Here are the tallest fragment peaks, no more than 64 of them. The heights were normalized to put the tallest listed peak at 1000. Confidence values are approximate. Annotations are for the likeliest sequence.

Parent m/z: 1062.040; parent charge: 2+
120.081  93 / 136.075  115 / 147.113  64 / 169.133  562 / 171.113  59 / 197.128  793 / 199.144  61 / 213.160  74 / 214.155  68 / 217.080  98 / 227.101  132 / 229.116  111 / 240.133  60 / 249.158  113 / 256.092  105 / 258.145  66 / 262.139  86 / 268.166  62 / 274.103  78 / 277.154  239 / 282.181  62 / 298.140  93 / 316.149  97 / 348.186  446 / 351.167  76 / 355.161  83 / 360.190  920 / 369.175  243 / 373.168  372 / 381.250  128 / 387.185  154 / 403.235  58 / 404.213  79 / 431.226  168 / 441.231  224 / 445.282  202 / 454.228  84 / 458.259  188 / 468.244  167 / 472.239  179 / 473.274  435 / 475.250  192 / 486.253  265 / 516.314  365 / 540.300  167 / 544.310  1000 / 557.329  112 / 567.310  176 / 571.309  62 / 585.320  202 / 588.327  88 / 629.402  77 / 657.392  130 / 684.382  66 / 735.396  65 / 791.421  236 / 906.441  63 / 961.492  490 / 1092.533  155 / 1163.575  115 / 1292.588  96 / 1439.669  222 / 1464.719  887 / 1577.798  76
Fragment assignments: 147.113: y1, 262.139: y2, 404.213: y4, 475.250: y5, 588.327: y6, 735.396: y7, 961.492: y9, 1092.533: y10, 1163.575: y11, 1292.588: y12, 1439.669: y13, 171.113: b2, 258.145: b3, 387.185: b4, 486.253: b5, 585.320: b6, 684.382: b7, 316.149: y3-NH3, 571.309: y6-NH3, 240.133: b3-H2O, 369.175: b4-H2O, 468.244: b5-H2O, 567.310: b6-H2O, 458.259: a5, 557.329: a6, 256.092: int. GSE-H2O, 274.103: int. GSE, 373.168: int. GSEV, 403.235: int. FLAA, 120.081: imm F
Sequence: LGSEVVVFEAMPEFLAAADK (confidence 0.99)
Modifications: none
Matched intensity: 33%
Precursor neutral mass: 2122.065 Da
Residues the ladder does not order: L1-G2, P12-E13

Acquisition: Protein cleavage by trypsin. Measured on Q Exactive. The peak lists were processed by MaxQuant, which moves fragments of known charge to their 1+ m/z.